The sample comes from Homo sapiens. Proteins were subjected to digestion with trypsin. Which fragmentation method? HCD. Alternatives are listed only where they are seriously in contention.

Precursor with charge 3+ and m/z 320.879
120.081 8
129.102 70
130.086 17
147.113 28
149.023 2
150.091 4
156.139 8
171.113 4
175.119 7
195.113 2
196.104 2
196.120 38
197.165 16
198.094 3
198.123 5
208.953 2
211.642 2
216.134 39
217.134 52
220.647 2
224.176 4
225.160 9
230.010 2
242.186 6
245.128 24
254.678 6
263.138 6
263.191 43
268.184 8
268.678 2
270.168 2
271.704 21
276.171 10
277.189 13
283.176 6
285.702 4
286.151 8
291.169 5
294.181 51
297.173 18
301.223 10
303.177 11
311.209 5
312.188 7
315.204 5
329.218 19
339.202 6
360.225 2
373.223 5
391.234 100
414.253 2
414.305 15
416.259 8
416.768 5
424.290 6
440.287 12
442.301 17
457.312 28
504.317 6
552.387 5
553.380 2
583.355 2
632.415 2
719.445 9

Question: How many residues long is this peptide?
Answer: Its length is 8 residues.

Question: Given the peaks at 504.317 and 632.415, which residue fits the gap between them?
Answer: The separation is 128.098, consistent with lysine (K) at residue mass 128.095.

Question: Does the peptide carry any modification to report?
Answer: No reportable modification.

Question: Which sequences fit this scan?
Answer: KISKIPFK
Probability correct: 99%
Other contenders: none found

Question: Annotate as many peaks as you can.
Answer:
y1	147.113
y2	294.181
y3	391.234
y3++	196.120
y4	504.317
y5	632.415
y6	719.445
y6++	360.225
y7++	416.768
b2	242.186
b3	329.218
b4	457.312
b5++	285.702
y1-H2O	129.102
y1-NH3	130.086
y2-H2O	276.171
y3-H2O	373.223
b2-H2O	224.176
b2-NH3	225.160
b3-H2O	311.209
b3-NH3	312.188
b4-NH3	440.287
b4-NH3++	220.647
b5-H2O	552.387
b5-NH3++	277.189
a3	301.223
prec-NH3+++	315.204
int(SK-H2O)	198.123
int(SK)	216.134
int(PF-CO)	217.134
int(PF)	245.128
int(ISKI)	442.301
imm. F	120.081

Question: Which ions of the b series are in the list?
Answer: b2, b3, b4 and b5.

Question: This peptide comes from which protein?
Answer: Fizzy-related protein homolog (FZR1, Q9UM11), residues 170 to 177.